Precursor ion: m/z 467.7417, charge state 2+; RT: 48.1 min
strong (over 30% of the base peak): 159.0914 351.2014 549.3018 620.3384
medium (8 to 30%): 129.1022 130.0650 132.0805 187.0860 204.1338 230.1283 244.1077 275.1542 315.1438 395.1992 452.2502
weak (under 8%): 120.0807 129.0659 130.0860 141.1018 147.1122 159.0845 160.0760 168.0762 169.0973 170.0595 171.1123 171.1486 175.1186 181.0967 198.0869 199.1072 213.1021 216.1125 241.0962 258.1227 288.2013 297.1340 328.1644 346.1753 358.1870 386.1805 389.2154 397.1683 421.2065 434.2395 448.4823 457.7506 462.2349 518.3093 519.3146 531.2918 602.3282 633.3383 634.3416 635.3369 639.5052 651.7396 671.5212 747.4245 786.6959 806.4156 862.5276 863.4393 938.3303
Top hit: AGWAPTFGK, 0.99
Mods: none; Formula: C45H63N11O11; Calculated mass: 933.4709 Da; Precursor error: -2.1 ppm; Cleavages seen: 8 of 8; From protein: Uncharacterized protein (THSYN_00350, A0A2K8U1W5); Location: 130-138; Protein's organism: Candidatus Thiodictyon; Neutral mass: 933.469 Da; Order not fixed by the main ion series: none
Annotation: 159.09 -> immonium W, 549.30 -> y5, 620.34 -> y6, 351.20 -> y3, 315.14 -> b3, 452.25 -> y4, 244.11 -> int(GW), 204.13 -> y2, 129.10 -> y1-H2O, 230.13 -> int(WA-CO), 275.15 -> y5++, 395.20 -> y7-NH3++, 531.29 -> y5-H2O, 863.44 -> y8, 216.11 -> int(GW-CO), 806.42 -> y7, 258.12 -> int(WA), 434.24 -> y4-H2O, 181.10 -> int(PT-H2O), 147.11 -> y1, 120.08 -> immonium F, 328.16 -> int(PTF-H2O), 199.11 -> int(PT), 386.18 -> b4, 602.33 -> y6-H2O, 141.10 -> int(AP-CO), 358.19 -> a4, 169.10 -> int(AP), 171.11 -> int(PT-CO), 346.18 -> int(PTF), 129.07 -> b2, 297.13 -> b3-H2O, 130.09 -> y1-NH3

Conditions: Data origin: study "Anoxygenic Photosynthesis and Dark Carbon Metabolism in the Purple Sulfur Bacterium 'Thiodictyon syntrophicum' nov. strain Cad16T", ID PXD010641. The material is from Candidatus Thiodictyon syntrophicum str. Cad16. Conditions of this sample: strain: Cad16T; genome: GCA_002813775.1; material: cells from in situ dialysis bag culture; medium: autotrophic Pfennig's medium II; setting: Lake Cadagno chemocline, in situ. Enzyme: trypsin. The measurements used Q Exactive as the mass spectrometer and HCD for fragmentation.